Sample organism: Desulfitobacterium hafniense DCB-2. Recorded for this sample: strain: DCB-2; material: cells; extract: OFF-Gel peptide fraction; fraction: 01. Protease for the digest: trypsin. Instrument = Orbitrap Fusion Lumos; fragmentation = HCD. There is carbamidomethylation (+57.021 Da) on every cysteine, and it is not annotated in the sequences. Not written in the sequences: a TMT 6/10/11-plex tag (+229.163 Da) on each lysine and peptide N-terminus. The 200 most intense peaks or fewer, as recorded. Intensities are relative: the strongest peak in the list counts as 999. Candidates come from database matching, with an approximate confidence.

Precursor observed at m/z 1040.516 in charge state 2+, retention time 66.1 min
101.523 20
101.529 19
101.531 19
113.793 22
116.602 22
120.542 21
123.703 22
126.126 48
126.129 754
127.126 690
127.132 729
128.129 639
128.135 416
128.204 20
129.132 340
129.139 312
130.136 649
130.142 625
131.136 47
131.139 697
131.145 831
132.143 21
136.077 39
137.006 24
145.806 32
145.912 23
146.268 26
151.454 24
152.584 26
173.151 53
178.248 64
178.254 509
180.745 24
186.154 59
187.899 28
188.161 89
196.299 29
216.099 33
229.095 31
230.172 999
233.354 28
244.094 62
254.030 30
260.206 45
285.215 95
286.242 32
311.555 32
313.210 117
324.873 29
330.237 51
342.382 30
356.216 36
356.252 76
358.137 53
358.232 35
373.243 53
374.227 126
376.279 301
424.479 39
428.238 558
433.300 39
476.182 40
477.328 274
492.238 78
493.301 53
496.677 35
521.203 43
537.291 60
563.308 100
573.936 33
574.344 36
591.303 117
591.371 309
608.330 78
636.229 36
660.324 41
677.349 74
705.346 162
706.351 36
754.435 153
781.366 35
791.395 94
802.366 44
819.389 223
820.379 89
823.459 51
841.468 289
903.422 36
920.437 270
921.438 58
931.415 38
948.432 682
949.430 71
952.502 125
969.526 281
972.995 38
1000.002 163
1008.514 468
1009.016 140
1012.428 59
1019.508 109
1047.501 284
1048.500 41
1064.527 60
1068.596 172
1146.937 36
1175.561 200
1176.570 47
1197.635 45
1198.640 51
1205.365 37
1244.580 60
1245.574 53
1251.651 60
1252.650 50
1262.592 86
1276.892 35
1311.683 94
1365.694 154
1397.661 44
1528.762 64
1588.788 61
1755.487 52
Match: M(ox)DYNNEVQSYNTK
How sure: near certain, 99%
Modifications: oxidation on M1
Chemical formula: C83[13C]8H140N20[15N]2O31S
Calculated monoisotopic mass: 2078.9985 Da
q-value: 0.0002
Species: Desulfitobacterium hafniense
Stretches of unproven order: M1-D2, Y3-N4
Ions assigned:
230.17 → whole tag
131.15 → tag reporter
126.13 → tag reporter
127.13 → tag reporter
131.14 → tag reporter
127.13 → tag reporter
948.43 → b6-CH4SO
130.14 → tag reporter
128.13 → tag reporter
130.14 → tag reporter
428.24 → b2-CH4SO
1008.51 → precursor-CH4SO++
128.14 → tag reporter
129.13 → tag reporter
129.14 → tag reporter
591.37 → y3
376.28 → y1
841.47 → y5
1047.50 → b7-CH4SO
969.53 → y6
477.33 → y2
819.39 → b5-CH4SO
1175.56 → b8-CH4SO
1068.60 → y7
705.35 → b4-CH4SO
754.44 → y4
1009.02 → precursor-CH4SO++ isotope
952.50 → y6-NH3
591.30 → b3-CH4SO
1311.68 → y9
1262.59 → b9-CH4SO
492.24 → b2
949.43 → b6-CH4SO isotope
1588.79 → y11
1012.43 → b6
358.14 → internal NNE
1198.64 → y8 isotope
823.46 → y5-H2O
126.13 → tag reporter
1176.57 → b8-CH4SO isotope
131.14 → tag reporter
1197.64 → y8
521.20 → internal YNNE
1048.50 → b7-CH4SO isotope
136.08 → imm(Y)
574.34 → y3-NH3
706.35 → b4-CH4SO isotope
132.14 → tag reporter isotope